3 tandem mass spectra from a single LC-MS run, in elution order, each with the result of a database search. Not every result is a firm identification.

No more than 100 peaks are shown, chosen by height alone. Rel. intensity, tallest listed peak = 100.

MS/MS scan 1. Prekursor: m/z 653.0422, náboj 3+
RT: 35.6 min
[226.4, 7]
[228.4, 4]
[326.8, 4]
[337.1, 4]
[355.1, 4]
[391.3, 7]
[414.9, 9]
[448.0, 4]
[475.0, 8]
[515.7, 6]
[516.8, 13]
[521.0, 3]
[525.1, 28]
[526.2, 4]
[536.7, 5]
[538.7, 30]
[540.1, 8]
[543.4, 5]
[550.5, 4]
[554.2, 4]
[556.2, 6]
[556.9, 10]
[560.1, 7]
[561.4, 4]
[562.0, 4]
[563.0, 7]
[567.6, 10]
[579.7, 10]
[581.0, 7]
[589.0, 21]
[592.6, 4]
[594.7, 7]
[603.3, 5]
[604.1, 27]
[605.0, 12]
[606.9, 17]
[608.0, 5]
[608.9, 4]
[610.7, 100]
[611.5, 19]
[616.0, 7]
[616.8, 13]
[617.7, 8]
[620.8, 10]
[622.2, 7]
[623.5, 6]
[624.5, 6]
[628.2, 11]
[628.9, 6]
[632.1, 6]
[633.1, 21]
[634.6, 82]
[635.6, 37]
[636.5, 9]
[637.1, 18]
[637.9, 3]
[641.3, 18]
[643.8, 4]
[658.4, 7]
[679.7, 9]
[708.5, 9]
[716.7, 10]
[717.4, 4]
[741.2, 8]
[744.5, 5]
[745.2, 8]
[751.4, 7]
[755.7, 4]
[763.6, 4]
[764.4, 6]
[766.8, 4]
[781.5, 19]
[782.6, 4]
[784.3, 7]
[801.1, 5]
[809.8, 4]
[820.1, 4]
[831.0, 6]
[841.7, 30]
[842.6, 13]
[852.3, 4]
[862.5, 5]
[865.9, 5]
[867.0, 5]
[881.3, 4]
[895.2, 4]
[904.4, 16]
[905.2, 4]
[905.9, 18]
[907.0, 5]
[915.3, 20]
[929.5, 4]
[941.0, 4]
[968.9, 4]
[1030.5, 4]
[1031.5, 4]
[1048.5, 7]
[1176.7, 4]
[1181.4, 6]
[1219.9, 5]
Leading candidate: unknown

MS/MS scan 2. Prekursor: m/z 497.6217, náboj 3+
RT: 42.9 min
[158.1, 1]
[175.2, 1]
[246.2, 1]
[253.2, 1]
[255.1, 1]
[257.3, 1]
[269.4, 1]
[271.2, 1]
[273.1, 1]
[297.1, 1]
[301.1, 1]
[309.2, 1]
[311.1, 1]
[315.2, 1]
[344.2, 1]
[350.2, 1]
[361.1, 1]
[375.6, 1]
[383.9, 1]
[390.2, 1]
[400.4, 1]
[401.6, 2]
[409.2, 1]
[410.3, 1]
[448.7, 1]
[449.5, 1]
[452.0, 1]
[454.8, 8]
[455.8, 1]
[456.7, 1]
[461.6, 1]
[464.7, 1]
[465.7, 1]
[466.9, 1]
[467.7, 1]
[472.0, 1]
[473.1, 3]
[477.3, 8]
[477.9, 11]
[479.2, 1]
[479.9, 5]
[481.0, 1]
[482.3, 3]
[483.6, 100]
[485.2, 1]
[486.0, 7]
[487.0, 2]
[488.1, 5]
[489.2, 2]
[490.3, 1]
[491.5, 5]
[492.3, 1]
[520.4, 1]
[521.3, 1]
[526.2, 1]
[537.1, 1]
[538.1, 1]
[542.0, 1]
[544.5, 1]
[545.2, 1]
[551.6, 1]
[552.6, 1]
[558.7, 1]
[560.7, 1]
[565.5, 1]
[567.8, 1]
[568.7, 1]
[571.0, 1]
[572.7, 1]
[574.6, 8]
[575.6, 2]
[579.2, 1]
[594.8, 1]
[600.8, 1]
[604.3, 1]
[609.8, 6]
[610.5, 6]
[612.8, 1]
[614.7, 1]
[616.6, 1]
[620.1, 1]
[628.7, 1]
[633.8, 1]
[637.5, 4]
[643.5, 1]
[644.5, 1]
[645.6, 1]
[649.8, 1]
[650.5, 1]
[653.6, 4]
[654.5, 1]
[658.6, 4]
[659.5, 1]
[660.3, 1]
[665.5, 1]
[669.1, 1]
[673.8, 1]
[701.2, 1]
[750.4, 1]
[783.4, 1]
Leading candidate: no peptide assigned

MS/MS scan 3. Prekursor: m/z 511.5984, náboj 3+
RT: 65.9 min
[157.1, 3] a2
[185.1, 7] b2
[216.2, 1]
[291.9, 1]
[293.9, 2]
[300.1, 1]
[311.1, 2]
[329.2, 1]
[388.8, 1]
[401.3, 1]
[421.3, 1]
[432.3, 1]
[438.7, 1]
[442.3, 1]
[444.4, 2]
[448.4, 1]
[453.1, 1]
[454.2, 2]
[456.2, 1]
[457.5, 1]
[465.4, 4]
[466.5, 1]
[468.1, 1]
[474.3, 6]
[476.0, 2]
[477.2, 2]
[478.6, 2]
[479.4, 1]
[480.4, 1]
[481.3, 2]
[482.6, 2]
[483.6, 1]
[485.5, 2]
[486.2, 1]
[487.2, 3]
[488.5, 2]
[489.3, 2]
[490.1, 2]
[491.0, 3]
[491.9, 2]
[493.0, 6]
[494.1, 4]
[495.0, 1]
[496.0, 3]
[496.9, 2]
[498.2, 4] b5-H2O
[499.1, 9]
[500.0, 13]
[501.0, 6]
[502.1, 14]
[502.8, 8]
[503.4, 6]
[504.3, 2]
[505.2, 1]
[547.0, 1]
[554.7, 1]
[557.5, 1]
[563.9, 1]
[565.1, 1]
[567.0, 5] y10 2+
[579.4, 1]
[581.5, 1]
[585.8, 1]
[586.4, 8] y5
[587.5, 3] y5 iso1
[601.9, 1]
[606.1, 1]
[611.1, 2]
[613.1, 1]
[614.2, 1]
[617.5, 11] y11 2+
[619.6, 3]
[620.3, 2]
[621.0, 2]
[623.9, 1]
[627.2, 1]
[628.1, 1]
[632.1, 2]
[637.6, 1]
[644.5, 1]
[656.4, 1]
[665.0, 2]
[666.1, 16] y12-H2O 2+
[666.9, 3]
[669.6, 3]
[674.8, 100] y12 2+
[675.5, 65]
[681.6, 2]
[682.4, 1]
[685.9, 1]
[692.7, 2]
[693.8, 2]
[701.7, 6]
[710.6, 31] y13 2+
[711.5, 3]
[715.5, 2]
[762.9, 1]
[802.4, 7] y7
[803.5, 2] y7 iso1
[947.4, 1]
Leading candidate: LADTDSKSEPQTIK, probability 99%
PTMs: none | Intensity explained: 43%

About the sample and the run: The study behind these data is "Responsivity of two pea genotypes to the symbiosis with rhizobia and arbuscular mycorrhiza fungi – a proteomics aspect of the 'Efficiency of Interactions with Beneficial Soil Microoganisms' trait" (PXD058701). The analysed material came from Lathyrus oleraceus. The study compares root proteome responses of a highly symbiotically responsive pea genotype (k-8274) and a low-responsive genotype (k-3358) grown in non-sterile soil. Plants were left uninoculated, given mineral nitrogen, inoculated with rhizobia, or co-inoculated with rhizobia and arbuscular mycorrhizal fungi, and roots were harvested after four weeks. This deposit holds only a subset of runs (control and rhizobia plus AMF). Conditions of this sample: strain: k-3358 (low responsive); material: root; treatment: Rhizobium leguminosarum bv. viciae RCAM 1026 + arbuscular mycorrhizal fungi; time: 4 weeks growth; medium: non-sterile soil. Enzyme: trypsin. Fragmentation: CID; instrument: LTQ Orbitrap. Expect fragment mass errors of up to 0.5 m/z.